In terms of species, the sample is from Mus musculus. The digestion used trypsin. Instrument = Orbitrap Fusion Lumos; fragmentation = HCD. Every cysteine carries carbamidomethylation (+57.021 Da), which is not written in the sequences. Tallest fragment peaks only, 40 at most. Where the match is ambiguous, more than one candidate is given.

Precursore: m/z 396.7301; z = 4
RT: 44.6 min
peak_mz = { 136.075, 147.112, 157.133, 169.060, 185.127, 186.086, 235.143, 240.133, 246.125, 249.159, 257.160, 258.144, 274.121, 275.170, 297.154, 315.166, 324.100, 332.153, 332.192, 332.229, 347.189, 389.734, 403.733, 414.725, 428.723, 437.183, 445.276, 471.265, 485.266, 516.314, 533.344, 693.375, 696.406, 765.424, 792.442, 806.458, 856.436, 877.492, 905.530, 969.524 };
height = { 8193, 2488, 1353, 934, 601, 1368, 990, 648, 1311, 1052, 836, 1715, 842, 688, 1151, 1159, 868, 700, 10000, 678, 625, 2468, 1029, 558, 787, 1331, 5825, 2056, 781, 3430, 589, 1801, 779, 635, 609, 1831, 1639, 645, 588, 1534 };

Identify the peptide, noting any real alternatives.
KKLYCIYVAIGQK, 0.99

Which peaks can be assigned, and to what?
imm Y at 136.075, y1 at 147.112, internal AI-CO at 157.133, internal AI at 185.127, internal GQ at 186.086, internal CI-CO at 246.125, y2-H2O at 257.160, y2-NH3 at 258.144, internal CI at 274.121, y2 at 275.170, y3-NH3 at 315.166, internal YC at 324.100, y3 at 332.192, b5^2 at 347.189, b6^2 at 403.733, internal LYC at 437.183, y4 at 445.276, b7^2 at 485.266, y5 at 516.314, b4 at 533.344, b5 at 693.375, b6 at 806.458, b7 at 969.524

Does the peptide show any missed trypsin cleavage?
2, C-terminal to K1 and K2.

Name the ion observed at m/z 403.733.
The ion at m/z 403.733 is b6^2, corresponding to the first 6 residues (KKLYCI), charge 2+.

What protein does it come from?
ATP synthase F(1) complex subunit alpha, mitochondrial (Atp5f1a, Q03265), residues 240 to 252.

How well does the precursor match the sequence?
From the calculated m/z, 396.7299, an error of +0.5 ppm follows.